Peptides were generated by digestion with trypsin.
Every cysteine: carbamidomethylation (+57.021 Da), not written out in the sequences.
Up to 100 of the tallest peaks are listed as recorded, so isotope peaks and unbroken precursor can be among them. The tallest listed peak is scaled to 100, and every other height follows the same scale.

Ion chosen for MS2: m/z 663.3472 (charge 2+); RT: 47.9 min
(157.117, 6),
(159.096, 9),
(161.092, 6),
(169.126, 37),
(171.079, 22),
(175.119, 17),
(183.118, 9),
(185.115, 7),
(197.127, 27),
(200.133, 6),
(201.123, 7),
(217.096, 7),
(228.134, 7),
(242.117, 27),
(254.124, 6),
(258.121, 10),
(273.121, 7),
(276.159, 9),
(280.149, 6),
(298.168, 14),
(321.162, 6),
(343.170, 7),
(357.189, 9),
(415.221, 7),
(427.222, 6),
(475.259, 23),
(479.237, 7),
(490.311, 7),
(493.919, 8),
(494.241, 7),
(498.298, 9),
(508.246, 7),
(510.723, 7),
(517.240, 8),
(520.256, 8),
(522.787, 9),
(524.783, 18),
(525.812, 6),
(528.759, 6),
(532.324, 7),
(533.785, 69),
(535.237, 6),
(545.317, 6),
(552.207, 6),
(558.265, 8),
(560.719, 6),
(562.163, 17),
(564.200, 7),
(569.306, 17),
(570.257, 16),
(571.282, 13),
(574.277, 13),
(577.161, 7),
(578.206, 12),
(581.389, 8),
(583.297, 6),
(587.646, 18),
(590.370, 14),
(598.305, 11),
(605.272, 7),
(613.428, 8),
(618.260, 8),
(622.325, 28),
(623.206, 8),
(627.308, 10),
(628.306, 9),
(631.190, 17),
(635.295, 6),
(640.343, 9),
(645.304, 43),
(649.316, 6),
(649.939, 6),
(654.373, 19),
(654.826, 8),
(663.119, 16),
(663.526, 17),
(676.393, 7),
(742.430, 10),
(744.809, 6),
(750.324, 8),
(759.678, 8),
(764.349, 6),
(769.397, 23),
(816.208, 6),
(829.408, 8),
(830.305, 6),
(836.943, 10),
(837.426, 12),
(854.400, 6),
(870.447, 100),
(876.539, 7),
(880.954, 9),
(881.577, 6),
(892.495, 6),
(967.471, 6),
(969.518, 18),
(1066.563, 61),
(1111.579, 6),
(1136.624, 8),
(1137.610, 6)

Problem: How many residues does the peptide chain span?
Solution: It has 12 residues.

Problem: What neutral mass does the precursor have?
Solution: Evaluating 2 × (m/z − 1.00728) gives 1324.680 Da.

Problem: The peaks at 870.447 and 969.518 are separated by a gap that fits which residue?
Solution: For a gap of 99.071, the match is valine (V), with residue mass 99.068.

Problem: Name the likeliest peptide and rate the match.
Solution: TSAPVTFFQATR, 99%

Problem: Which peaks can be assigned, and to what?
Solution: 161.092 a2, 171.079 b2-H2O, 175.119 y1, 242.117 b3-H2O, 475.259 y4, 494.241 int. FFQA, 524.783 y9-H2O^2, 533.785 y9^2, 569.306 y10^2, 622.325 y5, 654.826 p-NH3^2, 769.397 y6, 870.447 y7, 969.518 y8, 1066.563 y9, 1137.610 y10